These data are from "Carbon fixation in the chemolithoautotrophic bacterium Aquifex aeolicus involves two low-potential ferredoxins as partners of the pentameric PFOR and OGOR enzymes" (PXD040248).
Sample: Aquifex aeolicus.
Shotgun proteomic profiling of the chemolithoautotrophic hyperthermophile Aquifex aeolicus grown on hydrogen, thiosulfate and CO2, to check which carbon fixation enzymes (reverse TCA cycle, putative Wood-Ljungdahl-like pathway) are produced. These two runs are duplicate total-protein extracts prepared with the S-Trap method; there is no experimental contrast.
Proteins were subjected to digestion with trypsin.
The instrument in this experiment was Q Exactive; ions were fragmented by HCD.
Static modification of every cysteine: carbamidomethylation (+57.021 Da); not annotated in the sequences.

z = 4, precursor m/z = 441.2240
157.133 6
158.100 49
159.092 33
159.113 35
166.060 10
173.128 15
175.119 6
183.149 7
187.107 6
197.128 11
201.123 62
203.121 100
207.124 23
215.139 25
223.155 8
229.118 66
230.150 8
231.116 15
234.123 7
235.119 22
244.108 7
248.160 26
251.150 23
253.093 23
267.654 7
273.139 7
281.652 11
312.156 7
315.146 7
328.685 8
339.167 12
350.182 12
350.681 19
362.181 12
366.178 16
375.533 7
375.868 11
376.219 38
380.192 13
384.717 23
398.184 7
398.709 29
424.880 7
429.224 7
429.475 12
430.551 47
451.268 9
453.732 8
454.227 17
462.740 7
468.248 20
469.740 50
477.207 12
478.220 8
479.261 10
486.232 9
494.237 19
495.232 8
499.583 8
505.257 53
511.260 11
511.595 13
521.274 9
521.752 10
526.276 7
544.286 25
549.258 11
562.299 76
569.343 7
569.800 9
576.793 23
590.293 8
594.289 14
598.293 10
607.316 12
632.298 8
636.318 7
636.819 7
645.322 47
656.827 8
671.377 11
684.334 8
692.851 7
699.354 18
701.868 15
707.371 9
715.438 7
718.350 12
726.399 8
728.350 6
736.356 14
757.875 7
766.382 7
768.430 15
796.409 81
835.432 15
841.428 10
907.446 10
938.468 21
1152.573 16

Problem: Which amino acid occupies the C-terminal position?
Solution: Lysine (K)

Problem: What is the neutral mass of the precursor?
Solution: 1760.867 Da; that is (m/z − 1.00728) times 4.

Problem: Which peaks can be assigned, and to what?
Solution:
159.092 → Imm-W
201.123 → int. VE-CO
203.121 → a2
207.124 → int. PH-CO
223.155 → int. LH-CO
229.118 → int. VE
230.150 → y2-H2O
231.116 → b2
235.119 → int. PH
244.108 → int. WG
248.160 → y2
251.150 → int. LH
253.093 → int. HD
273.139 → y5-NH3 2+
281.652 → y5 2+
315.146 → int. WGA
350.182 → y6 2+
362.181 → int. ELH-H2O
366.178 → int. LHD
376.219 → y4
380.192 → int. ELH
398.709 → y7 2+
430.551 → y11 3+
453.732 → y8-H2O 2+
454.227 → y8-NH3 2+
462.740 → y8 2+
468.248 → y12 3+
478.220 → int. PHWG
479.261 → int. VELH
494.237 → int. HDLQ
511.260 → y13 3+
511.595 → y13 3+ 13C
544.286 → y14 3+
549.258 → int. QPHW
562.299 → y5
576.793 → y10 2+
636.318 → y11-H2O 2+
636.819 → y11-H2O 2+ 13C
645.322 → y11 2+
699.354 → y6
701.868 → y12 2+
766.382 → y13 2+
796.409 → y7
907.446 → y8-NH3
1152.573 → y10

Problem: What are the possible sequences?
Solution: MVELHDLQPHWGATK
Confidence: 0.99

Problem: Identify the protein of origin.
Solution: Large ribosomal subunit protein uL15 (rplO, O67561), residues 1 to 15.